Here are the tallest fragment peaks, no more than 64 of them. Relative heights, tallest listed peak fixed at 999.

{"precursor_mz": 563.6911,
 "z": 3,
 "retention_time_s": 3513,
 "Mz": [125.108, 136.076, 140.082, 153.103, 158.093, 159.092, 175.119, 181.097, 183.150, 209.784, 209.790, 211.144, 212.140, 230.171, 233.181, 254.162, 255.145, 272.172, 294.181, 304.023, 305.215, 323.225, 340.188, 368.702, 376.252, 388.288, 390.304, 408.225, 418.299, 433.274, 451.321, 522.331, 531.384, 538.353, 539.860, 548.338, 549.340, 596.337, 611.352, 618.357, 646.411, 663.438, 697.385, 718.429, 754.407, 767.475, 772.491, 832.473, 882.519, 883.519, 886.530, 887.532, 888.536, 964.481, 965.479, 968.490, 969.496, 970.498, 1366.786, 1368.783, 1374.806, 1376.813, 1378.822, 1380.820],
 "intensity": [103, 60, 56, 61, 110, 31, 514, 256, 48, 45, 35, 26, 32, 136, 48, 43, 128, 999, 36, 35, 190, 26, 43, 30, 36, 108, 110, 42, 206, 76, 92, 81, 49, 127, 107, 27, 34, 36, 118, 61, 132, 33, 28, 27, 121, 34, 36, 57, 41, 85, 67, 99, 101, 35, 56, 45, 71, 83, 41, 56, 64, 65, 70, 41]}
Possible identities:
* (+304.21)-IIDK(+304.21)PIEPR | 0.99
Monoisotopic mass: 1688.0482 Da
Mass error: +1.9 ppm
Protein match: Peroxisomal bifunctional enzyme (Ehhadh, P07896)
Protein positions: 187-195
Organism: Rattus norvegicus
Measured neutral mass: 1688.051 Da
Peak annotations: 158.093 = y1-NH3, 175.119 = y1, 183.150 = internal PI-CO, 211.144 = internal PI, 254.162 = y2-H2O, 255.145 = y2-NH3, 272.172 = y2, 305.215 = tag ion, 340.188 = internal PIE, 390.304 = a1, 418.299 = b1, 522.331 = y6²⁺, 531.384 = b2, 539.860 = b4²⁺, 548.338 = internal DK(+304.21), 611.352 = y5, 646.411 = b3, 772.491 = internal K(+304.21)PIE

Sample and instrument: Taxon: Rattus norvegicus. The sample: strain: Wistar (RjHan:WI), male; material: liver; fraction: 1. The digestion used trypsin. Acquisition details: instrument Q Exactive HF, fragmentation HCD.